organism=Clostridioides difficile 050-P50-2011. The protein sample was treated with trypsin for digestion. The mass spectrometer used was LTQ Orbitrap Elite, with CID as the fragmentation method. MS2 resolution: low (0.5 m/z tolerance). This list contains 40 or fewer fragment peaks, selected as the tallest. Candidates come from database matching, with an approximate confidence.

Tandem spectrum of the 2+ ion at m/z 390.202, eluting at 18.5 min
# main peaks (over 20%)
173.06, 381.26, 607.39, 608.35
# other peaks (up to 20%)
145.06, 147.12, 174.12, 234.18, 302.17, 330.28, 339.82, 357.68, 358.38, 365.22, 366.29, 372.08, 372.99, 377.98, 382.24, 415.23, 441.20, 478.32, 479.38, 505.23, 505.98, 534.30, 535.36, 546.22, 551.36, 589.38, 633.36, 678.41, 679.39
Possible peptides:
  TAEIMSK (confidence 0.99)
Modifications: none | Elemental formula: C32H58N8O12S | Calculated mass: 778.3895 Da | Explained intensity: 83% | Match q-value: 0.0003 | Measured neutral mass: 778.389 Da | Residues whose order the peaks leave open: none
Peaks accounted for: 145.06 = a_2 | 147.12 = y_1 | 173.06 = b_2 | 234.18 = y_2 | 302.17 = b_3 | 365.22 = y_3 | 366.29 = y_3 iso1 | 381.26 = prec-H2O++ | 415.23 = b_4 | 478.32 = y_4 | 479.38 = y_4 iso1 | 607.39 = y_5 | 608.35 = y_5 iso1 | 633.36 = b_6 | 678.41 = y_6 | 679.39 = y_6 iso1